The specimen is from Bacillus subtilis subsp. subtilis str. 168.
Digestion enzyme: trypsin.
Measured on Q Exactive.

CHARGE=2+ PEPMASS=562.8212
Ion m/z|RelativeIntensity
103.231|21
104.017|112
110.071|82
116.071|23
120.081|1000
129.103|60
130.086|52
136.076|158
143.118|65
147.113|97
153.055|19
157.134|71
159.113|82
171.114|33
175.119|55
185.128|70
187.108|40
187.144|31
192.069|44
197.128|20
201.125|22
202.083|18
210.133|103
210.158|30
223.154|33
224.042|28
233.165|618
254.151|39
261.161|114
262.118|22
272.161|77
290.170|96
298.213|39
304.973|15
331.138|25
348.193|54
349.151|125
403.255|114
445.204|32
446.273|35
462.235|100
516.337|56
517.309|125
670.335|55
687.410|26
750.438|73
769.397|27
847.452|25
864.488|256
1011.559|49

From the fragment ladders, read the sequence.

The precursor has m/z 562.8212 and charge 2+, which gives a neutral mass of 1123.628 Da.

y series read C-terminus first; origin at water plus a proton (19.018):
y1 147.113: +128.095 = K
y2 290.170: +143.057 = E(+14.02)
y3 403.255: +113.085 = L/I
y4 516.337: +113.082 = L/I
y6 750.438: +234.101 = possibly A + Y, or F + S, or H + P
y7 864.488: +114.050 = N
y8 1011.559: +147.071 = F
What is left from the last y ion to MH+: 113.08 = L/I

Starting from a proton (1.007), the b series reads from the N-terminus:
b2 261.161: +260.154 = possibly F + L/I
b4 462.235: +201.074 = possibly N + S

Given the precursor mass, the b ion at 462.235 and the y ion at 750.438 break bonds that are 87.03 apart: S
Given the precursor mass, the b ion at 462.235 and the y ion at 516.337 break bonds that are 147.07 apart: F

The assignment is LFNSFLIE[Methyl]K, and calculation gives its mass as 1123.628 Da. The steps do not tell L from I, so the letters chosen there are not shown by the ladders.

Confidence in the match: probable, 90%
Labelled peaks: 120.081 imm(F), 129.103 y1-H2O, 130.086 y1-NH3, 147.113 y1, 202.083 int(NS), 233.165 a2, 261.161 b2, 262.118 int(FN), 272.161 y2-H2O, 290.170 y2, 331.138 int(FNS-H2O), 348.193 int(SFL), 349.151 int(FNS), 403.255 y3, 445.204 b4-NH3, 462.235 b4, 516.337 y4, 750.438 y6, 847.452 y7-NH3, 864.488 y7, 1011.559 y8